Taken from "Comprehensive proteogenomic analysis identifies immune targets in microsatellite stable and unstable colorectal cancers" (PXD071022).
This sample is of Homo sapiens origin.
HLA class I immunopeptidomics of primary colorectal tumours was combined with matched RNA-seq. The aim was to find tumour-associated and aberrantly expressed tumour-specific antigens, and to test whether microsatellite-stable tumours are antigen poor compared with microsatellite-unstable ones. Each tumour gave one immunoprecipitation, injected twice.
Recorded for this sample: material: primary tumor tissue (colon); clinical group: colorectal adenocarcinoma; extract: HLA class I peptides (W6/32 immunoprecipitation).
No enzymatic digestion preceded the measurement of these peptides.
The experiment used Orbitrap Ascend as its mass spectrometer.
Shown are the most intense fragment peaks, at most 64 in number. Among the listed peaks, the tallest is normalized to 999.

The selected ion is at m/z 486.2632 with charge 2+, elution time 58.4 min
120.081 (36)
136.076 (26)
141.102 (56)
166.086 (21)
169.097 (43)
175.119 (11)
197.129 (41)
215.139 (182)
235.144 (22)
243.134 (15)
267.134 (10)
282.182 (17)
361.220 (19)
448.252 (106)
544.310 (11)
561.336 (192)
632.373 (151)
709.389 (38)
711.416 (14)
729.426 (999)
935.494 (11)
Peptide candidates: {"YVKGGLSTF": "90%"}
Calculated monoisotopic mass: 970.5124 Da
Precursor mass error: -0.6 ppm
Intensity explained: 13%
Bonds covered: 4 of 8
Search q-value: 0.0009
Protein's organism: Homo sapiens
What each peak is:
120.081 (36) imm. F
136.076 (26) imm. Y
141.102 (56) none
166.086 (21) y1
169.097 (43) none
175.119 (11) none
197.129 (41) none
215.139 (182) none
235.144 (22) a2
243.134 (15) none
267.134 (10) y2
282.182 (17) none
361.220 (19) none
448.252 (106) b4
544.310 (11) none
561.336 (192) none
632.373 (151) none
709.389 (38) y7
711.416 (14) none
729.426 (999) none
935.494 (11) none
Another precursor seems to contribute: EIPALSVSR [z=2] - y1 at 175.119 | b2 at 243.134 | y3 at 361.220 | y5 at 561.336 | y6 at 632.373 | y7 at 729.426